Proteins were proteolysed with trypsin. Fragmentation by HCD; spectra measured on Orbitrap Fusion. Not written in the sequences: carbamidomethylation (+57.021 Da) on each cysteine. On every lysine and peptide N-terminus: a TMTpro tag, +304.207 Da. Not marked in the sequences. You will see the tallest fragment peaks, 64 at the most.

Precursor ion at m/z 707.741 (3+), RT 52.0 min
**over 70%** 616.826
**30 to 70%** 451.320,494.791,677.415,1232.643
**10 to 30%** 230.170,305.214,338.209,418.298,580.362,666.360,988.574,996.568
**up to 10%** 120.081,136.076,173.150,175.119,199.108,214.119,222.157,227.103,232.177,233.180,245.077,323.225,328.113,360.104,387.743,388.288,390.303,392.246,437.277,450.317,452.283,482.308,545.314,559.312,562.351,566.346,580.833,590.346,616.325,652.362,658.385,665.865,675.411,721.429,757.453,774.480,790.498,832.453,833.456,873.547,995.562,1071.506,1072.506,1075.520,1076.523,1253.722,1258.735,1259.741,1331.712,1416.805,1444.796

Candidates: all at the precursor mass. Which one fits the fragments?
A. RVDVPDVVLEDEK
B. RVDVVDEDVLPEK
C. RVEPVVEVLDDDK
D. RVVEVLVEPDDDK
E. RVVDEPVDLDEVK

Answer: B
Matched b and y ions: 6 for A, 18 for B, 2 for C, 2 for D and 3 for E.

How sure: 99%
Explained peaks: 451.320 y1, 580.362 y2, 677.415 y3, 790.498 y4, 675.411 b3, 338.209 b3^2+, 774.480 b4, 387.743 b4^2+, 873.547 b5, 437.277 b5^2+, 988.574 b6, 494.791 b6^2+, 559.312 b7^2+, 1232.643 b8, 616.826 b8^2+, 1331.712 b9, 666.360 b9^2+, 1444.796 b10, 562.351 y2-H2O, 616.325 y8-NH3^2+, 658.385 b3-NH3, 757.453 b4-NH3, 1416.805 a10, 199.108 PE-CO internal, 227.103 PE internal, 245.077 DE internal, 360.104 DED internal, 305.214 whole tag